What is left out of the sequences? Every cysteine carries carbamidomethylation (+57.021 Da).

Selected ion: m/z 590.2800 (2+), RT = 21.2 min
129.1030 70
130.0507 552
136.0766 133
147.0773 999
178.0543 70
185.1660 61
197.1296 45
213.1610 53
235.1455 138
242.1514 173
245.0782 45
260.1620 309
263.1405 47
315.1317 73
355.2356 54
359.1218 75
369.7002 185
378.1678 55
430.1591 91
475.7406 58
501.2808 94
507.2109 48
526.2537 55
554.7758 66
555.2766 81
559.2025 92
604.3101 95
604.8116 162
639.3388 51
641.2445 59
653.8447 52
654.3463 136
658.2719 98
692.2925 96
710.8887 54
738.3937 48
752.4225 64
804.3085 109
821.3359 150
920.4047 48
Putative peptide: YVDENAEVIQ
Estimated confidence: firm, 99%
Alternative assignments: -
PTMs: none | Intensity explained: 66% | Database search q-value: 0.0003 | Taxon: Kuenenia stuttgartiensis | Peptide ends: one end was not made by the enzyme | Order not shown by the fragments: Y1-V2, N5-A6
Interpreted peaks:
147.0773,y(1)
130.0507,y(1)-NH3
260.1620,y(2)
242.1514,y(2)-H2O
821.3359,b(7)
235.1455,a(2)
136.0766,imm(Y)
804.3085,b(7)-NH3
692.2925,b(6)
430.1591,internal DENA
359.1218,internal DEN
315.1317,internal ENA
185.1660,internal VI-CO
378.1678,b(3)
213.1610,internal VI
920.4047,b(8)
507.2109,b(4)
263.1405,b(2)
245.0782,internal DE

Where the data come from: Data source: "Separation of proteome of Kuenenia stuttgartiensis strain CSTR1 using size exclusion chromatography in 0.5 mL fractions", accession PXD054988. The sample is from Candidatus Kuenenia stuttgartensis. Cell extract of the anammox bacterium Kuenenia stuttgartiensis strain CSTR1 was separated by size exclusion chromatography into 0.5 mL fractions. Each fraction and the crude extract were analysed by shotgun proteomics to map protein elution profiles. Recorded for this sample: run type: fraction series; strain: CSTR1; material: cell extract; extract: size exclusion fraction F18 (0.5 mL); fraction: F18. Digestion was done with trypsin. The fragmentation method was HCD, and the measurements were made on Orbitrap Fusion.